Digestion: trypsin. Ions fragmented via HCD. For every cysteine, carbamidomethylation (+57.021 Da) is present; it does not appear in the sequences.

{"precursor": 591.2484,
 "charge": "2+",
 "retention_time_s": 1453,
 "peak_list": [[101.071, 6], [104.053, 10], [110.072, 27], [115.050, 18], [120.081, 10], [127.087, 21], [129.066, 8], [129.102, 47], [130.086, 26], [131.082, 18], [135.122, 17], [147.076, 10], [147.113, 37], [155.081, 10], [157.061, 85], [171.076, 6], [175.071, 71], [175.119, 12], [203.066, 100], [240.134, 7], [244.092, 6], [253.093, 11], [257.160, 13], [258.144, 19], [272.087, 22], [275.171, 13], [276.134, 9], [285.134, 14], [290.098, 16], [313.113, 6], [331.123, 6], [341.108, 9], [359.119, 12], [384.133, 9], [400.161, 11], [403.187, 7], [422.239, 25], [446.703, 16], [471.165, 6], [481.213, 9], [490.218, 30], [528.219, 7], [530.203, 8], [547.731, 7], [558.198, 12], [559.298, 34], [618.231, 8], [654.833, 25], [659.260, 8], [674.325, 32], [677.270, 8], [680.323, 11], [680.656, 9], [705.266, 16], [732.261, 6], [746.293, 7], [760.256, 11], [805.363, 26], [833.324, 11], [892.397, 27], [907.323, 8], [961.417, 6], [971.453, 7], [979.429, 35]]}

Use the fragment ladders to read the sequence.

Neutral precursor mass: 1180.482 Da, from m/z 591.2484 at charge 2+.

y series, reading in from the C-terminus, initial value water plus a proton (19.018):
y1 147.113: +128.095 = K
y2 275.171: +128.058 = Q
y3 422.239: +147.068 = F
y4 559.298: +137.059 = H
y5 674.325: +115.027 = D
y6 805.363: +131.038 = M
y7 892.397: +87.034 = S
y8 979.429: +87.032 = S
Going from the last y ion to the whole peptide (MH+): 202.06 = maybe A + M, or D + S; order not shown

From the N-terminus, the b series, with one proton (1.007) as its origin:
b2 203.066: +202.059 = maybe A + M, or D + S; order not shown
b3 290.098: +87.032 = S
b? 760.256: +470.158 = an unresolved gap
b? 907.323: +147.067 = F
From the last b ion to the whole peptide (MH+ - H2O): 256.16 = maybe K + Q; order not shown

From these steps alone: <202.059>SSMDHFQK.

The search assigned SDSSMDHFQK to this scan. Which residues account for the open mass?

SD weighs 202.059, for the gap of 202.059.
The peptide's calculated mass is 1180.482 Da.

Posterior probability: 0.99
Fragment matches: 101.071 (Q immonium), 104.053 (M immonium), 110.072 (H immonium), 120.081 (F immonium), 129.102 (y1-H2O), 130.086 (y1-NH3), 147.113 (y1), 175.071 (a2), 203.066 (b2), 253.093 (DH internal), 257.160 (y2-H2O), 258.144 (y2-NH3), 272.087 (b3-H2O), 275.171 (y2), 276.134 (FQ internal), 285.134 (HF internal), 290.098 (b3), 359.119 (b4-H2O), 384.133 (MDH internal), 400.161 (DHF internal), 403.187 (y6²⁺), 422.239 (y3), 446.703 (y7²⁺), 471.165 (SMDH internal), 481.213 (y8-H2O²⁺), 490.218 (y8²⁺), 528.219 (DHFQ internal), 547.731 (y9²⁺), 559.298 (y4), 674.325 (y5), 732.261 (a7), 760.256 (b7), 805.363 (y6), 892.397 (y7), 907.323 (b8), 961.417 (y8-H2O), 979.429 (y8)